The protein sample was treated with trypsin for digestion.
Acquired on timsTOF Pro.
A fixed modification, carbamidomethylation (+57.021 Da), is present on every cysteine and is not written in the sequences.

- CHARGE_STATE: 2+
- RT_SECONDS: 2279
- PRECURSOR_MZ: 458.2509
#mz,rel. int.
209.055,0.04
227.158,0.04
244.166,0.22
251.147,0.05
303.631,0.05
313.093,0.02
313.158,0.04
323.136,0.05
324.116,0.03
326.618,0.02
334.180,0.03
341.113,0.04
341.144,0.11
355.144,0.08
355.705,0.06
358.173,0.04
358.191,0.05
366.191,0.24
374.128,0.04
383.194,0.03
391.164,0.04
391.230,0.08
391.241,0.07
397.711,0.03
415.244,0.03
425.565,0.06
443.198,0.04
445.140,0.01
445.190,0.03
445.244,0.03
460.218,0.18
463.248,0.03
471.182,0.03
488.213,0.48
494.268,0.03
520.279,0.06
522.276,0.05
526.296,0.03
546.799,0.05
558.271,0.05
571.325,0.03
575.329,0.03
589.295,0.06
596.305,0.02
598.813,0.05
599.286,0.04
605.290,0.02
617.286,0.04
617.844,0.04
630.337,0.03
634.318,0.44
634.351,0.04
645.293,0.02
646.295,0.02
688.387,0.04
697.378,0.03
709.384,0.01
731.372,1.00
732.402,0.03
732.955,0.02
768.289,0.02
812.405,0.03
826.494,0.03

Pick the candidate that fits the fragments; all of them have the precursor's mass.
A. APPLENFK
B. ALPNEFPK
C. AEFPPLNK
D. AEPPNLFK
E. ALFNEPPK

B (ALPNEFPK). Matching b and y ions: 0 for A, 6 for B, 0 for C, 0 for D and 3 for E.

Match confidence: firm
Peak annotations: 244.17 [y(2)]; 323.14 [internal-PNE-H2O]; 341.14 [internal-PNE]; 366.19 [y(6)^2]; 391.16 [internal-NEF]; 391.23 [y(3)]; 488.21 [internal-PNEF]; 520.28 [y(4)]; 617.29 [y(5)-NH3]; 634.32 [y(5)]; 731.37 [y(6)]